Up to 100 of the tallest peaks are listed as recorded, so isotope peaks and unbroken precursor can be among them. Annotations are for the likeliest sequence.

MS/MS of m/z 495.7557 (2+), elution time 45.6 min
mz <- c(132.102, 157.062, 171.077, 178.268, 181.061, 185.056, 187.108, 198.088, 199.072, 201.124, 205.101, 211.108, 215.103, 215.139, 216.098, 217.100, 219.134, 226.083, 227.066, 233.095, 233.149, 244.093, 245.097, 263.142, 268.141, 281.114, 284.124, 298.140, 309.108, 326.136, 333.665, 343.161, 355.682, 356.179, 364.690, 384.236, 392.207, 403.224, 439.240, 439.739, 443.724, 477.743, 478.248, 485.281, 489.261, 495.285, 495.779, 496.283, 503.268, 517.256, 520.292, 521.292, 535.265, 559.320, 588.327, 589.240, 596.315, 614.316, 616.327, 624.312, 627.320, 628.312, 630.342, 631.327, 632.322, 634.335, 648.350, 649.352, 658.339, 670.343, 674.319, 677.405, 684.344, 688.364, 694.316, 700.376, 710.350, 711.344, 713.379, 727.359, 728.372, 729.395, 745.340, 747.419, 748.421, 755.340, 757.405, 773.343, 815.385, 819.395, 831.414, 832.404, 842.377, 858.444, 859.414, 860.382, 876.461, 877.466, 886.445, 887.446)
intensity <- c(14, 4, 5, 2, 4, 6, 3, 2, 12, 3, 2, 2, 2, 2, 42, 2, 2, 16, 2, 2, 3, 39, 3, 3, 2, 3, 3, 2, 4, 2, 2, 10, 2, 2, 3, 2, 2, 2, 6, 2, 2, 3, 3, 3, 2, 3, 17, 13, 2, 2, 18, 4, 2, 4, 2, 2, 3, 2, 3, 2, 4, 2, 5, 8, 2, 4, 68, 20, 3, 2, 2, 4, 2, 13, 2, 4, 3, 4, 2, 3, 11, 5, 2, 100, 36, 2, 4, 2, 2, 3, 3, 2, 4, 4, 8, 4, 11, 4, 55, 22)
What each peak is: 132.10 y1; 263.14 y2; 520.29 y4; 648.35 y5; 747.42 y6; 876.46 y7; 244.09 b2; 343.16 b3; 627.32 b5; 728.37 b6; 364.69 b6(2+); 859.41 b7; 503.27 y4-NH3; 630.34 y5-H2O; 631.33 y5-NH3; 858.44 y7-H2O; 226.08 b2-H2O; 227.07 b2-NH3; 326.14 b3-NH3; 711.34 b6-NH3; 355.68 b6-H2O(2+); 356.18 b6-NH3(2+); 842.38 b7-NH3; 216.10 a2; 700.38 a6; 831.41 a7; 205.10 internal TM-CO; 233.10 internal TM; 384.24 internal VQR; 485.28 internal VQRT; 517.26 internal QRTM; 217.10 a2+i; 245.10 b2+i; 521.29 y4+i; 649.35 y5+i; 748.42 y6+i; 877.47 y7+i
Hits:
  NEVQRTML (99%)
Formula: C40H71N13O14S | Matched intensity: 62% | Cleavages seen: 7 of 7 | From protein: 26S proteasome regulatory subunit 7 (PSMC2, P35998) | Protein's organism: Homo sapiens | Neutral mass: 989.497 Da

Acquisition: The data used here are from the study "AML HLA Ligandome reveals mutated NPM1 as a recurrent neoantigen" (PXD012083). The origin of the sample is Homo sapiens. Experimental condition: clinical group: acute myeloid leukemia; extract: HLA-bound peptides (immunoprecipitation). The peptides went into the measurement without being digested by a protease. Fragmented using HCD.